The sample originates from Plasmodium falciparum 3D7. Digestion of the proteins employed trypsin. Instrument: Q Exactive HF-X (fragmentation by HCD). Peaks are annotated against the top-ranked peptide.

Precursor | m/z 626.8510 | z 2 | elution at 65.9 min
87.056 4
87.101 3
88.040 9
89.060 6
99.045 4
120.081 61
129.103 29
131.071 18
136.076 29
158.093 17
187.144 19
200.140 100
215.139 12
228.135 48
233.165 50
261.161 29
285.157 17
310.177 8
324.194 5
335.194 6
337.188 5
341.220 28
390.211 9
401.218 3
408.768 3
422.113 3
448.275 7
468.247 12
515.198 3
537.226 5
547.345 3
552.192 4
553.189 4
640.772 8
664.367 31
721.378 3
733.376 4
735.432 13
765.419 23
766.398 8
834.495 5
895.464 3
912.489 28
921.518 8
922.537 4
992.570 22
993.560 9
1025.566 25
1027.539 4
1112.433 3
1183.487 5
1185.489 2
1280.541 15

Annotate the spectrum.
m/z 200.140: a2
m/z 120.081: imm(F)
m/z 233.165: LF-CO internal
m/z 228.135: b2
m/z 664.367: y6
m/z 261.161: LF internal
m/z 129.103: y1-H2O
m/z 136.076: imm(Y)
m/z 912.489: y8
m/z 341.220: b3
m/z 1025.566: y9
m/z 765.419: y7
m/z 468.247: y4
m/z 310.177: y2
m/z 324.194: b3-NH3
m/z 87.056: a1
m/z 895.464: y8-NH3

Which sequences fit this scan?
- NLLFTPVSAYK (confidence 0.99)

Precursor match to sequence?
Theory gives m/z 626.8504; the error is then +0.9 ppm.

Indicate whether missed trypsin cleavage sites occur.
Missed cleavages: none.

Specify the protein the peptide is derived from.
Elongation factor Tu, putative (PF3D7_0931000, Q8I2K5), residues 399 to 409.